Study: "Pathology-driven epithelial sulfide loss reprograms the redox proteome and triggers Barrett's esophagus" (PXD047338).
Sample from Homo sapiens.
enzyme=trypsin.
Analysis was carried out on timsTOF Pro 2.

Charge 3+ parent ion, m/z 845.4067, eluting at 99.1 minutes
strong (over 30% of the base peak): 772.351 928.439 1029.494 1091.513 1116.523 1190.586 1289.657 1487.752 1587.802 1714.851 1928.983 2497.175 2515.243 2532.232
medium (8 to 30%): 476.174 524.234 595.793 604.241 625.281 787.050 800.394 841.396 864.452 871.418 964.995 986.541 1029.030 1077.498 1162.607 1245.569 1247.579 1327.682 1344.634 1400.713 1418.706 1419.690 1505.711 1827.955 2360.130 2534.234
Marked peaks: y(4)+ = 524.23, b(11)++ = 595.79, y(5)+ = 625.28, y(6)+ = 772.35, y(7)+ = 871.42, b(9)+ = 928.44, y(9)+ = 1029.49, b(10)+ = 1091.51, y(10)+ = 1116.52, b(11)+ = 1190.59, y(11)+ = 1245.57, b(12)+ = 1289.66, y(12)+ = 1344.63, b(13)+ = 1418.71, b(14)+ = 1505.71
Matches: {"IKWGDAGAEYVVESTGVFTTM(+15.99)EK": "probable, 90%"}
Modifications: oxidation on M21
Error: -2.5 ppm
Cleavages seen: 10 of 22
Protein: Glyceraldehyde-3-phosphate dehydrogenase (GAPDH, P04406)
Taxon: Homo sapiens
Observed mass: 2533.198 Da